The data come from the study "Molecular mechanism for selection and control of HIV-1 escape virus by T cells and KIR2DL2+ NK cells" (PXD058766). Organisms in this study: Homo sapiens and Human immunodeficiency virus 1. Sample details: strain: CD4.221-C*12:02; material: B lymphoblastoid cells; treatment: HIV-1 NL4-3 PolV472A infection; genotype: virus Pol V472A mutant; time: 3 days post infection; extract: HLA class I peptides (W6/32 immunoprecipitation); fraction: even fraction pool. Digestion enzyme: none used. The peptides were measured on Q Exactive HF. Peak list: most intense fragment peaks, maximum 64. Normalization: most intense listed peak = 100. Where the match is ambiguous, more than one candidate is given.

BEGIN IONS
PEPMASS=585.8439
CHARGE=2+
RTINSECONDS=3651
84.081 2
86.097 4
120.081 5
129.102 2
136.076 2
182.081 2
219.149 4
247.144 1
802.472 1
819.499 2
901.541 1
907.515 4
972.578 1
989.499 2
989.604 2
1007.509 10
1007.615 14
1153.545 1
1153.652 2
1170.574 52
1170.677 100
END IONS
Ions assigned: 86.097 imm. L/I, 120.081 imm. F, 136.076 imm. Y, 182.081 y1, 219.149 a2, 247.144 b2, 802.472 b6-NH3, 819.499 b6, 901.541 b7-NH3, 907.515 y7-NH3, 972.578 b8-NH3, 989.604 b8, 1170.677 parent
Candidate sequences:
#1 FVFRIRVAY | good, 90%
Modifications: none
Elemental formula: C58H87N15O11
Monoisotopic mass: 1169.6709 Da
Error: +2.0 ppm
Matched intensity: 61%
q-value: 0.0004
Protein match: Nucleolar protein 6 (NOL6, Q9H6R4)
Protein positions: 791-799
Taxon: Homo sapiens
Neutral mass: 1169.673 Da
Stretches of unproven order: F1-V2, F3-R6, V7-A8